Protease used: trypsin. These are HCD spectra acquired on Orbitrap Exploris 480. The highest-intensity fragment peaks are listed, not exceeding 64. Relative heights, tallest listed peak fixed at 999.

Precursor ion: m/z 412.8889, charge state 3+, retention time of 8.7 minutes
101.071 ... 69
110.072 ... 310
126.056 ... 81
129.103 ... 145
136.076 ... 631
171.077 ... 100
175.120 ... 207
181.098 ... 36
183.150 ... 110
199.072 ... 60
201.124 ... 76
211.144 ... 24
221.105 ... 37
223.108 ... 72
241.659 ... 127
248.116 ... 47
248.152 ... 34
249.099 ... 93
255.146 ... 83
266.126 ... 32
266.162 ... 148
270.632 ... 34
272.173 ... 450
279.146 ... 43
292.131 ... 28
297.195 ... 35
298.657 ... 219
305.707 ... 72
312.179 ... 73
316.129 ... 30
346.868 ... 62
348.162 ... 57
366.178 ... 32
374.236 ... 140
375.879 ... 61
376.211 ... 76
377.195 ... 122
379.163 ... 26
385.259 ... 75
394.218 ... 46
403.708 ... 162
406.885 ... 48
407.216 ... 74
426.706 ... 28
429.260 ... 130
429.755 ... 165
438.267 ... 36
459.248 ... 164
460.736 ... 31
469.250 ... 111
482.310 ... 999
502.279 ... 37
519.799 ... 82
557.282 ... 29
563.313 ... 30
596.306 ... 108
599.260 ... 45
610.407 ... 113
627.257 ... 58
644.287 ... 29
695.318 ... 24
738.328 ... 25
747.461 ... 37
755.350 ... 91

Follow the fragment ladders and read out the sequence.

With m/z 412.8889 and charge 3+, the precursor has a neutral mass of 1235.645 Da.

The y ions, taken from the C-terminus, build up from water plus a proton (19.018):
y1 175.120: +156.102 = R
y2 272.173: +97.053 = P
y3 385.259: +113.086 = L/I
y4 482.310: +97.051 = P
y5 610.407: +128.097 = K
y6 747.461: +137.054 = H
How far from the last y ion to MH+? 489.19 = a gap that this step does not resolve

b series | from N-terminus | start H+ (1.007):
b ion 199.072: +198.065 = a gap that this step does not resolve
b ion 627.257: +428.185 = a gap that this step does not resolve
b ion 755.350: +128.093 = K

b 199.072 plus y 747.461 differs from the neutral mass plus two protons by 291.13 = a gap (could be Q + Y, in either order)

The steps fix [198.065][291.13]HKPLPR, where a mass stands for residues that they leave open. L is written for L/I.

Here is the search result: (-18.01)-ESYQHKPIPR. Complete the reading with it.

(-18.01)-ES accounts for the 198.065 gap (calc. 198.064).
YQ accounts for the 291.13 gap (calc. 291.122).
Total: 1235.641 Da calculated, 1235.645 Da from the precursor.

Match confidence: very likely
Interpreted peaks:
immonium Q	101.071
immonium H	110.072
immonium Y	136.076
a2	171.077
y1	175.120
int(PI-CO)	183.150
b2	199.072
int(PI)	211.144
y4^2	241.659
y2-NH3	255.146
int(QH)	266.126
int(HK)	266.162
y2	272.173
int(YQ)	292.131
y5-NH3^2	297.195
y5^2	305.707
y8^3	346.868
y6^2	374.236
y9^3	375.879
y9^3+i	376.211
int(SYQ)	379.163
y3	385.259
int(QHK)	394.218
prec-H2O^3	406.885
prec-NH3^3	407.216
b7^2	426.706
y7-NH3^2	429.755
y7^2	438.267
y4	482.310
y8^2	519.799
int(YQHK)	557.282
y9^2	563.313
a5	599.260
y5	610.407
b5	627.257
b6-NH3	738.328
y6	747.461
b6	755.350